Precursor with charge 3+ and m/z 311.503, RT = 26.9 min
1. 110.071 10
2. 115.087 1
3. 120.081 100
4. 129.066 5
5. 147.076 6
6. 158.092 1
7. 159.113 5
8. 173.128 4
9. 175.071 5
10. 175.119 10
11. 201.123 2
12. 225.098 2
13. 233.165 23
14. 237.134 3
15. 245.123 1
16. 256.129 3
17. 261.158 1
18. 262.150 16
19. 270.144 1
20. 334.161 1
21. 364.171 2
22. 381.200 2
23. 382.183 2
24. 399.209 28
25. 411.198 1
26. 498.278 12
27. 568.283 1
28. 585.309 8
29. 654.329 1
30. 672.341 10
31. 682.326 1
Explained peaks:
- 120.081: imm(F)
- 399.209: y(3)
- 233.165: a(2)
- 262.150: y(2)
- 498.278: y(4)
- 110.071: imm(H)
- 672.341: y(6)
- 175.119: y(1)
- 585.309: y(5)
- 147.076: internal SS-CO
- 175.071: internal SS
- 173.128: internal IS-CO
- 237.134: internal VH
- 201.123: internal IS
- 225.098: internal HS
- 382.183: y(3)-NH3
- 381.200: y(3)-H2O
- 411.198: internal SSVH
- 654.329: y(6)-H2O
- 245.123: y(2)-NH3
- 158.092: y(1)-NH3
- 568.283: y(5)-NH3
- 261.158: b(2)
Peptide: FISSVHSR - 0.99
PTMs: none
Calculated monoisotopic mass: 931.4876 Da
Share of listed intensity explained: 93%
Protein: TLR adapter interacting with SLC15A4 on the lysosome (TASL, Q9HAI6)
Position in protein: 64-71
Taxon: Homo sapiens

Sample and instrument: Derived from Homo sapiens. The protein sample was treated with trypsin for digestion. For these spectra the fragmentation method was HCD.